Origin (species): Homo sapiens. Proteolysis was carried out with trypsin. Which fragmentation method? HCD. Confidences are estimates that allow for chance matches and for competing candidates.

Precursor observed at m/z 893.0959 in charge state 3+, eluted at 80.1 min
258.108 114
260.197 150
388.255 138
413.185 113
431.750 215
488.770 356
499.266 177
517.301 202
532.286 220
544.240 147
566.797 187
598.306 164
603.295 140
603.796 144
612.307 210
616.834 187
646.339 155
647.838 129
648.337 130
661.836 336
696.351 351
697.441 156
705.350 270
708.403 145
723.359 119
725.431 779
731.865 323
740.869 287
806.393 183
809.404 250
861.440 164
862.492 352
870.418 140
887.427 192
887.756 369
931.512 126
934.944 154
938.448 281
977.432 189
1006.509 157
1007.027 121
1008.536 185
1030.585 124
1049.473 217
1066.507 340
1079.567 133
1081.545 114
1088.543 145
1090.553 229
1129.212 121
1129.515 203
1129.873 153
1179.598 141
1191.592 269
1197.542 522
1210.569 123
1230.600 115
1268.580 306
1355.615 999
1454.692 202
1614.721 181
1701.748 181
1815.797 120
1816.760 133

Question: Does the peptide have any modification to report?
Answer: Yes; carbamylation on the N-terminus and carbamidomethylation on C10.

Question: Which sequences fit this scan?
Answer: [Carbamyl]-RLGELIHNSC[Carbamidomethyl]VSAMQEYEEQLK
Chance of being right: 0.99
Also possible: none

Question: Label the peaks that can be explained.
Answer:
258.108,internal QE
260.197,y2
388.255,y3
431.750,b7^2
488.770,b8^2
499.266,b4
517.301,y4
532.286,b9^2
603.295,b10-H2O^2
603.796,b10-NH3^2
612.307,b10^2
646.339,y5
661.836,b11^2
696.351,b12-H2O^2
697.441,a6
705.350,b12^2
708.403,b6-NH3
725.431,b6
731.865,b13-H2O^2
740.869,b13^2
806.393,b14^2
809.404,y6
862.492,b7
870.418,b15^2
887.427,parent-NH3^3
887.756,parent-NH3^3 M+1
934.944,b16^2
938.448,y7
1049.473,y8-NH3
1066.507,y8
1197.542,y9
1230.600,y21-H2O^2
1268.580,y10
1355.615,y11
1454.692,y12
1614.721,y13
1701.748,y14
1815.797,y15